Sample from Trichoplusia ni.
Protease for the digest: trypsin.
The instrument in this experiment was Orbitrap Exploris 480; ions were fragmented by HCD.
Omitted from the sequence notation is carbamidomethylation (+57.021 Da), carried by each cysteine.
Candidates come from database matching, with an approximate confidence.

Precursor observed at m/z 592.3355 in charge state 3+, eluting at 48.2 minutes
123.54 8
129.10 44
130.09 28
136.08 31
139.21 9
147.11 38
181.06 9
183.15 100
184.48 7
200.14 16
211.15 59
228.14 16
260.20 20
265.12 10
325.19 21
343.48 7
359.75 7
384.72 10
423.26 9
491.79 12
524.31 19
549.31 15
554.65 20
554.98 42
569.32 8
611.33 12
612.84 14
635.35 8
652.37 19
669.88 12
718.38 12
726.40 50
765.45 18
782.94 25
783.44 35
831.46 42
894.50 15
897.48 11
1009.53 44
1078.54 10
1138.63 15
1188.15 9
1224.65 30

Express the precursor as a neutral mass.
Neutral mass: 1773.985 Da; formula: (m/z − 1.00728) × 3.

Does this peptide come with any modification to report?
No, nothing to report.

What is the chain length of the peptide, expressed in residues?
15 residues.

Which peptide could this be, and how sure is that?
IPINLSKDEIQTYIK
Match confidence: confident, 99%

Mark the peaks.
| m/z | ion |
|---|---|
| 183.15 | a2+ |
| 211.15 | b2+ |
| 726.40 | y12++ |
| 129.10 | y1-H2O+ |
| 1009.53 | y8+ |
| 831.46 | y14++ |
| 147.11 | y1+ |
| 783.44 | y13++ 13C |
| 136.08 | imm Y |
| 1224.65 | y10+ |
| 130.09 | y1-NH3+ |
| 782.94 | y13++ |
| 325.19 | int PIN |
| 260.20 | y2+ |
| 554.65 | y14+++ |
| 652.37 | y5+ |
| 524.31 | y4+ |
| 765.45 | y6+ |
| 200.14 | int IN-CO |
| 228.14 | int IN |
| 894.50 | y7+ |
| 612.84 | y10++ |
| 265.12 | int TY |
| 423.26 | y3+ |
| 635.35 | y5-NH3+ |
| 569.32 | y9++ |